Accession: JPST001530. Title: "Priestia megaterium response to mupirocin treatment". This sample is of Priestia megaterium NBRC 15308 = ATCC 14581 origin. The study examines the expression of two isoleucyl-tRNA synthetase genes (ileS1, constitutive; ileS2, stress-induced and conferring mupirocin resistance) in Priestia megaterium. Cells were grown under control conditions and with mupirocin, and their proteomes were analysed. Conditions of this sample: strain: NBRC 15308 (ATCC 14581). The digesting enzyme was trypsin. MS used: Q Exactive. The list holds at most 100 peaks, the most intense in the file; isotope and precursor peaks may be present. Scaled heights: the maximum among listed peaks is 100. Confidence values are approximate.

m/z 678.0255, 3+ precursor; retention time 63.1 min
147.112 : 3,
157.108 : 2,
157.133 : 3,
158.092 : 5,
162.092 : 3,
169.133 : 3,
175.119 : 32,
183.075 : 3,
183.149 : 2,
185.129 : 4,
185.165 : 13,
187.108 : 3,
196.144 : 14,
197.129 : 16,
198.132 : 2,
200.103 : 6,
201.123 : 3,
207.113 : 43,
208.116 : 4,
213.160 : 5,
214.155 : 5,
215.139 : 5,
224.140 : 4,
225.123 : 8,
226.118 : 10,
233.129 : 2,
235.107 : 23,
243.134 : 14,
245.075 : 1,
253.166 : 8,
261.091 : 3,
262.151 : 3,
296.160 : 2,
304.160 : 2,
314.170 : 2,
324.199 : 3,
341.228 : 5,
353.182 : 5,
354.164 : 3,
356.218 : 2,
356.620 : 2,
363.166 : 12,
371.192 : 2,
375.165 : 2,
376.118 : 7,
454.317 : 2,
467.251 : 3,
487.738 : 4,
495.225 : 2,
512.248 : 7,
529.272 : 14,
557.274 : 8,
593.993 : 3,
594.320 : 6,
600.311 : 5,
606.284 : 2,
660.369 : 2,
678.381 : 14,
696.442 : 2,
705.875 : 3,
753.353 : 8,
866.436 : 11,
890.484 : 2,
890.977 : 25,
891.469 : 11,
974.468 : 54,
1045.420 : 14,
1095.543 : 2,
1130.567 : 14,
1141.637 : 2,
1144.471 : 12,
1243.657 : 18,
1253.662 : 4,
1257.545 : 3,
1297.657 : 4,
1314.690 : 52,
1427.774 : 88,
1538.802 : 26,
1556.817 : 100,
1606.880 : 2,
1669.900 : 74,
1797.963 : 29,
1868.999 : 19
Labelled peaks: 175.12: y1 +R; 304.16: y2 +E; 529.27: y4 +PQ; 600.31: y5 +A; 974.47: y8 +PYN; 487.74: y8++; 1130.57: y9 +R; 1243.66: y10 +L; 1314.69: y11 +A; 1427.77: y12 +L; 1556.82: y13 +E; 1669.90: y14 +I; 1797.96: y15 +Q; 1869.00: y16 +A; 235.11: b2 +YA; 363.17: b3 +Q; 157.11: y1-H2O; 158.09: y1-NH3; 512.25: y4-NH3; 557.27: y9-NH3++; 1297.66: y11-NH3; 705.88: y12-NH3++; 1538.80: y13-H2O; 890.48: y15-H2O++; 890.98: y15-NH3++; 207.11: a2; 157.13: int(LA-CO); 185.13: int(LA); 200.10: int(AQ); 215.14: int(IE-CO); 225.12: int(IE-H2O); 226.12: int(PQ); 243.13: int(IE); 296.16: int(ELA-H2O); 314.17: int(ELA); 341.23: int(ALR); 353.18: int(QIE-H2O); 356.22: int(IEL); 371.19: int(QIE); 375.17: int(PYN); 208.12: a2 isotope
Top candidate: YAQIELALRPYNAPQER
Est. probability: 99%
PTMs: none
Formula: C91H142N26O27
Calculated mass: 2031.0538 Da
Precursor error: +0.4 ppm
Backbone bonds with an ion: 13 of 16
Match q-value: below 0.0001
From protein: Putative cysteine ligase BshC (bshC, A0A0B6AJI1)
Position in protein: 490-506